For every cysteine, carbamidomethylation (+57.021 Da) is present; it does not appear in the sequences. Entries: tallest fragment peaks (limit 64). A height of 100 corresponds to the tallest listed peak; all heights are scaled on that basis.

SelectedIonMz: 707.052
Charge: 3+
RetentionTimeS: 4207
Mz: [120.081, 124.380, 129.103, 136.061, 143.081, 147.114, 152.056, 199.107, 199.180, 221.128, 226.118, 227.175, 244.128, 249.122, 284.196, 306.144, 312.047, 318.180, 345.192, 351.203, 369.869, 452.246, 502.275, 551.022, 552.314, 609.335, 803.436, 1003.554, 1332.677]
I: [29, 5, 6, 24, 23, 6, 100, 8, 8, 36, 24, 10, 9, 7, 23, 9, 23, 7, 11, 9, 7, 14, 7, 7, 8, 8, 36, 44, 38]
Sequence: AATFGLILDDVSLTHLTFGK
Probability: 0.90
Modifications: none
Explained intensity: 65%
Backbone bonds with an ion: 9 of 19
Protein match: Prohibitin 1 (PHB1, P35232)
Position in protein: 158-177
Observed mass: 2118.134 Da
Marked peaks: 1003.554 y9, 1332.677 y12, 221.128 internal TF-CO, 803.436 y7, 120.081 F immonium, 226.118 b3-H2O, 284.196 internal GLI, 143.081 b2, 452.246 y4, 227.175 internal LI, 306.144 internal TFG, 351.203 y3, 244.128 b3, 199.180 internal LI-CO, 609.335 y11++, 249.122 internal TF, 502.275 y9++, 318.180 internal FGL, 129.103 y1-H2O, 147.114 y1

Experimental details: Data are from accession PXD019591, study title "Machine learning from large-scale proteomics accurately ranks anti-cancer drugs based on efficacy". Derived from Homo sapiens. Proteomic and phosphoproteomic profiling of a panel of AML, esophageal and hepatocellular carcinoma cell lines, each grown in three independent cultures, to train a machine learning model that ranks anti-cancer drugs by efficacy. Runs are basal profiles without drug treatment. Sample details: material: cancer cell line. The protease used was trypsin. What were the spectra measured on? Q Exactive Plus.